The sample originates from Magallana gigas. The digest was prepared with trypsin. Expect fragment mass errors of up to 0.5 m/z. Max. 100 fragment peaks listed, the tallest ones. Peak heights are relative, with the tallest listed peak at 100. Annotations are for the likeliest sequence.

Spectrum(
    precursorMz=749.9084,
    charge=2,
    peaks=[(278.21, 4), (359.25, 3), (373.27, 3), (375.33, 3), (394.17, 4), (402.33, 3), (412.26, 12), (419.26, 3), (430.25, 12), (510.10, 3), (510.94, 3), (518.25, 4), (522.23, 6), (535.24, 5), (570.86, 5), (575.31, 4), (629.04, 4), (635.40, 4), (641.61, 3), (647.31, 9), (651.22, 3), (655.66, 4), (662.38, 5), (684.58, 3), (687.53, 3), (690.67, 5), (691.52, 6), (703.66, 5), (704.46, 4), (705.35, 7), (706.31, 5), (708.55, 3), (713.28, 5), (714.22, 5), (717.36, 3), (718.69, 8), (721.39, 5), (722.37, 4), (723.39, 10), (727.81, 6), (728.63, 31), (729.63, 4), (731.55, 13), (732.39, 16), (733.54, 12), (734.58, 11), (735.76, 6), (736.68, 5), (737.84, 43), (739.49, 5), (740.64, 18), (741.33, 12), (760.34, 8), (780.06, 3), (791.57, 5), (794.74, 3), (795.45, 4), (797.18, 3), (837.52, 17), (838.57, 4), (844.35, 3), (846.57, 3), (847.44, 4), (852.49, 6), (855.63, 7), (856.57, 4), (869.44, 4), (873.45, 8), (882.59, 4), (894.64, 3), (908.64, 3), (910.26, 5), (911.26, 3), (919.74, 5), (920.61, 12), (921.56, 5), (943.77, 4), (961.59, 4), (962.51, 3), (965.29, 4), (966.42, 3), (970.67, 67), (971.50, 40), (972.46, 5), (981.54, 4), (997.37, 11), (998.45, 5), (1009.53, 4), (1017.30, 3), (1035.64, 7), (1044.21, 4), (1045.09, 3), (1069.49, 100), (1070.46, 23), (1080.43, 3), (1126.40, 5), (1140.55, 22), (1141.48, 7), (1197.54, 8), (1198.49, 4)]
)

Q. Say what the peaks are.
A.
  419.26 y_3
  518.25 y_4
  647.31 y_5
  760.34 y_6
  873.45 y_7
  1069.49 y_9
  1140.55 y_10
  359.25 b_4
  430.25 b_5
  739.49 b_8
  852.49 b_9
  981.54 b_10
  412.26 b_5-H2O
  721.39 b_8-H2O
  740.64 precursor-H2O++
  1070.46 y_9 13C
  1141.48 y_10 13C

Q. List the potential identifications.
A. {"TSGLAPVLLEVEDR": "99%"}